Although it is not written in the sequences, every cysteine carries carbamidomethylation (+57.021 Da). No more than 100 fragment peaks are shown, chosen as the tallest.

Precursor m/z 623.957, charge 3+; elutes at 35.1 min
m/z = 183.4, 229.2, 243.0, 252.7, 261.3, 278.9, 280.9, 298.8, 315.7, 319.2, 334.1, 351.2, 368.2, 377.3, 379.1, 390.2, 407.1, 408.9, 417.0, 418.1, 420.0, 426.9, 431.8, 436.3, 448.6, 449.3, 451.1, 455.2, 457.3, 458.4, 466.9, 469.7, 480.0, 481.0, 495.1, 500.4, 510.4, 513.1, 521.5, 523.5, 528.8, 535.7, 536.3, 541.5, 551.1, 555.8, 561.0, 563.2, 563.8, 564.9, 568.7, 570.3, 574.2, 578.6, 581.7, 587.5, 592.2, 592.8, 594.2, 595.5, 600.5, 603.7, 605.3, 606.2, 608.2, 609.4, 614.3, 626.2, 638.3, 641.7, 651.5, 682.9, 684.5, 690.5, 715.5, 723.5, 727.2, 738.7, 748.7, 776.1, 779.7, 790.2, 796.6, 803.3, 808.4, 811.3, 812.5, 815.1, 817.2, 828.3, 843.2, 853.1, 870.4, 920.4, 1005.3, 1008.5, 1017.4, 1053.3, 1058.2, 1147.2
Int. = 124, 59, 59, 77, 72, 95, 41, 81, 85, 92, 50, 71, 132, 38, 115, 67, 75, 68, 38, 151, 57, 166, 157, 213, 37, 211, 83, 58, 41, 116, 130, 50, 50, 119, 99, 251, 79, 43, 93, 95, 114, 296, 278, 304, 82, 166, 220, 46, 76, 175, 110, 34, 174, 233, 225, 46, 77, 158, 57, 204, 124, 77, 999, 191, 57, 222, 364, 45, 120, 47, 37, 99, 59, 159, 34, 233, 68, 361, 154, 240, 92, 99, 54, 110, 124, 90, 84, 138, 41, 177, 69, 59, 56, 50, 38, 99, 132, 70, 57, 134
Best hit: TLGQENPIFM[Oxidation]MSDSGAR (prob. 0.95)
Calculated monoisotopic mass: 1868.8397 Da; Share of listed intensity explained: 17%; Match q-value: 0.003; Protein: DNA-directed RNA polymerase subunit beta' (rpoC, A0A2T5IJC0); Position in protein: 719-735; Taxon: Trichococcus patagoniensis; Measured neutral mass: 1868.849 Da
Marked peaks: 390.2 = y4; 592.2 = y6; 870.4 = y8; 1017.4 = y9; 614.3 = y11++; 828.3 = y15++; 229.2 = y2-NH3; 605.3 = y11-H2O++; 574.2 = b10++ or y6-H2O

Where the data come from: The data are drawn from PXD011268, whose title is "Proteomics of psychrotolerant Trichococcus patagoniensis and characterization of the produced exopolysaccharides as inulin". Organism: Trichococcus patagoniensis. Conditions of this sample: strain: DSM 18806T; material: cells; treatment: growth at 30 °C; extract: French press lysate, in-gel tryptic digest; fraction: gel slice d. The proteins were cleaved with trypsin. Mass spectrometer LTQ Orbitrap, fragmentation CID. Fragment tolerance: 0.5 m/z.